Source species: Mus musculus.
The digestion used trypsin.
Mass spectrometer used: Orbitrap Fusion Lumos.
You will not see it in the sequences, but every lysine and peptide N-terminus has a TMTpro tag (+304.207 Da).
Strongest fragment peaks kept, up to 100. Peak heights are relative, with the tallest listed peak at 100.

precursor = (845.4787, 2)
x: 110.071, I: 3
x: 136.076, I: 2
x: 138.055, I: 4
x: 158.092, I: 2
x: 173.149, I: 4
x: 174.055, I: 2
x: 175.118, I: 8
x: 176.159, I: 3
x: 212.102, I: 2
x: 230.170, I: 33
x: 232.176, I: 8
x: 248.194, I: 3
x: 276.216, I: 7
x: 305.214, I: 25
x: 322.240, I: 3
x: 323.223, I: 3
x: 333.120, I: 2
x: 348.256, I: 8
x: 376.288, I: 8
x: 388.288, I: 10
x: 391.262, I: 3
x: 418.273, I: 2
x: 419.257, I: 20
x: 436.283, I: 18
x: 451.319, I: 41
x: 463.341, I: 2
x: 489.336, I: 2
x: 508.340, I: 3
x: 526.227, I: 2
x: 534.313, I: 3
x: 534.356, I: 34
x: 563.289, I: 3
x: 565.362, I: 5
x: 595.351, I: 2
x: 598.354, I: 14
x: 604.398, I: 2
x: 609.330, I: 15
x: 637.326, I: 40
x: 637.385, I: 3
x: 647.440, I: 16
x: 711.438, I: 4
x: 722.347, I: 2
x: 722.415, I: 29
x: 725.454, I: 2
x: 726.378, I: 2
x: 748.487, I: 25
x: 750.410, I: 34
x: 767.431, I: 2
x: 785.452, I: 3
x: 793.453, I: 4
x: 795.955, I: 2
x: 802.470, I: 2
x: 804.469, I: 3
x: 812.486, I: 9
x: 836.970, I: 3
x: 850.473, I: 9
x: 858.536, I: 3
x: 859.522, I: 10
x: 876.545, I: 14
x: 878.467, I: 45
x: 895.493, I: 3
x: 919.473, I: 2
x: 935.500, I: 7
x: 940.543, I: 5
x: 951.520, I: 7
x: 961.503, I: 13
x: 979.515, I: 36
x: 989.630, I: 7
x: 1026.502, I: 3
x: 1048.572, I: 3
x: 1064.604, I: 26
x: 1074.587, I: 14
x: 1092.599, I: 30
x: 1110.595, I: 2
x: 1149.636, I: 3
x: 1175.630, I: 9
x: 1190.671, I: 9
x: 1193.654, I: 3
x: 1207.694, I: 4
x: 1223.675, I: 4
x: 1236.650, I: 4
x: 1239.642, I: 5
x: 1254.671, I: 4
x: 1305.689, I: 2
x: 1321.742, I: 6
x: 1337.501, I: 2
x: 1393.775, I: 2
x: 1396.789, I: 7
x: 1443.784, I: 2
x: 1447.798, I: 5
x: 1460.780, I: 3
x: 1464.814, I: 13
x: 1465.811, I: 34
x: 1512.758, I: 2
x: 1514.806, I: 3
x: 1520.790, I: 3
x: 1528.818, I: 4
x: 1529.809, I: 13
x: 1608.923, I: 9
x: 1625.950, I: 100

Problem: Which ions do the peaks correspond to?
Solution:
451.319 → y1
598.354 → y2
711.438 → y3
812.486 → y4
940.543 → y5
419.257 → b1
637.326 → b2
750.410 → b3
878.467 → b4
979.515 → b5
1092.599 → b6
1239.642 → b7
534.356 → y2-CH4SO
647.440 → y3-CH4SO
748.487 → y4-CH4SO
876.545 → y5-CH4SO
989.630 → y6-CH4SO
1207.694 → y7-CH4SO
1254.671 → y7-NH3
961.503 → b5-H2O
1074.587 → b6-H2O
1175.630 → b7-CH4SO
391.262 → a1
609.330 → a2
722.415 → a3
850.473 → a4
951.520 → a5
1064.604 → a6
836.970 → p-NH3²⁺
305.214 → intact tag

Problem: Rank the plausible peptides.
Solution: NW(diox)IQTIM(ox)K
How sure: 0.90
Lower-ranked matches: nothing close